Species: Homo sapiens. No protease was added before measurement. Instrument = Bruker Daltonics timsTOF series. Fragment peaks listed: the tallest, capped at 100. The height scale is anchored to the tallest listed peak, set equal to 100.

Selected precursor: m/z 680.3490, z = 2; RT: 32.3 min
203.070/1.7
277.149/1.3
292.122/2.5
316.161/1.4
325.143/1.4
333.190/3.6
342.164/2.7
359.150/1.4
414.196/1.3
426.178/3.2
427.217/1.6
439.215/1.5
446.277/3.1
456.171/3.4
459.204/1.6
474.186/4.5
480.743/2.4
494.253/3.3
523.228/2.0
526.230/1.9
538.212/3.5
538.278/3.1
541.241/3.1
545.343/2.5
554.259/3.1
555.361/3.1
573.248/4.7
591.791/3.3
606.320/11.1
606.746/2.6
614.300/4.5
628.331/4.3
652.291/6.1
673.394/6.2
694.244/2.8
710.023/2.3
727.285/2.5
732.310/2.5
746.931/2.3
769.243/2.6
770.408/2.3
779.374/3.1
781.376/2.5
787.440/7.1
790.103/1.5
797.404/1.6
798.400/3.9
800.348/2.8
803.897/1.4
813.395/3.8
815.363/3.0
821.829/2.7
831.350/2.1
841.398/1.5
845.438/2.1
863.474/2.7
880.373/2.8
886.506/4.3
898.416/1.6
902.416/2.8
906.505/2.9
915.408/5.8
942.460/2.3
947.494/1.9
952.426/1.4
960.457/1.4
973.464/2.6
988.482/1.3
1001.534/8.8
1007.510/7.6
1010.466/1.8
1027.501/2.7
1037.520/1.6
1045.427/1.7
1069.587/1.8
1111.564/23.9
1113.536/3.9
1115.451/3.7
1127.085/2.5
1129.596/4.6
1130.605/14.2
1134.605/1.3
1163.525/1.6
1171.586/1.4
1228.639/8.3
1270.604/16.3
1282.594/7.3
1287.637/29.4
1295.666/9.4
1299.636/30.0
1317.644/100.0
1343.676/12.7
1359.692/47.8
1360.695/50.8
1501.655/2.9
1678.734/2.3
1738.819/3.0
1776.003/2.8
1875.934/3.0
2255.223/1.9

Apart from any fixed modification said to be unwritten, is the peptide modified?
No modifications to list.

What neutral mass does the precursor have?
First m/z − 1.00728, then × 2: 1358.683 Da.

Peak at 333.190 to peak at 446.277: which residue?
A difference of 113.087 is observed; it matches leucine or isoleucine (L/I), residue mass 113.084.

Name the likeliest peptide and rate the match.
* TEQDVNGAVLKW (prob. 99%)

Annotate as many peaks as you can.
333.19: y2+
446.28: y3+
545.34: y4+
673.39: y6+
787.44: y7+
886.51: y8+
1001.53: y9+
1129.60: y10+
359.15: b3+
474.19: b4+
573.25: b5+
815.36: b8+
1027.50: b10+
316.16: y2-NH3+
770.41: y7-NH3+
1111.56: y10-H2O+
456.17: b4-H2O+
727.29: b7-NH3+
1010.47: b10-NH3+
1359.69: precursor+
1360.70: precursor+ 13C